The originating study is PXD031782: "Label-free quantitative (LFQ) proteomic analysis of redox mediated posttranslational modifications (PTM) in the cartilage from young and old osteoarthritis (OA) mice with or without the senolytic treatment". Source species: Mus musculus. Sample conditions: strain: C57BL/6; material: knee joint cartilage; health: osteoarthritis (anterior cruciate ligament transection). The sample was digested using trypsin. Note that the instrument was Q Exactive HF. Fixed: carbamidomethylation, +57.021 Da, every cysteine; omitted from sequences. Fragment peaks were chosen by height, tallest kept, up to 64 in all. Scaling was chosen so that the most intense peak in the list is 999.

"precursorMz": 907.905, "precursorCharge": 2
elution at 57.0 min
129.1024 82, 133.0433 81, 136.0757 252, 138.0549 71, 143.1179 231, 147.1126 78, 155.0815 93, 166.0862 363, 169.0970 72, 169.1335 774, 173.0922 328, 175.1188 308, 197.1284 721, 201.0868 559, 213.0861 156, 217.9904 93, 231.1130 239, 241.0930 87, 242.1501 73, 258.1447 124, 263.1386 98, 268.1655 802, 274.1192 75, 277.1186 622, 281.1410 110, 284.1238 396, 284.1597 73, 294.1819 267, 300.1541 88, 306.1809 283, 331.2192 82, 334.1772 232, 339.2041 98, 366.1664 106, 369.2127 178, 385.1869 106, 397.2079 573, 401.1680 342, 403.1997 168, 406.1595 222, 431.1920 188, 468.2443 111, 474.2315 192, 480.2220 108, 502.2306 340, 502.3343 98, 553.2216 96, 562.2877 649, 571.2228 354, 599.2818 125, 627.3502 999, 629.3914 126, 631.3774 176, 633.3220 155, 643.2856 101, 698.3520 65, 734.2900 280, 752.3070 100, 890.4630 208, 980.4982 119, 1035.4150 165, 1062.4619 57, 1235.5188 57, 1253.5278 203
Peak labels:
268.17  APV internal
562.29  y5+
277.12  y2-H2O+
397.21  PVAE internal
284.12  PDA internal
166.09  y1+
502.23  PDAFA internal
734.29  b8-H2O+
136.08  immonium Y
334.18  GLY internal
1253.53  b13+
431.19  PDAF internal
1035.42  b11+
633.32  y6+
599.28  PDAFAP internal
258.14  SGL internal
366.17  y3+
752.31  b8+
339.20  APVA internal
300.15  VAE internal
133.04  immonium C(cam)
1235.52  b13-H2O+
Ranked matches: {"GGCGSGLYPDAFAPVAEF": 0.90}
Modifications: only the fixed ones | Calculated monoisotopic mass: 1813.7981 Da | Backbone bonds with an ion: 6 of 17 | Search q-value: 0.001 | From protein: Neutrophil elastase (Elane, Q3UP87) | Species: Mus musculus | Measured neutral mass: 1813.795 Da | Peptide ends: one end was not made by the enzyme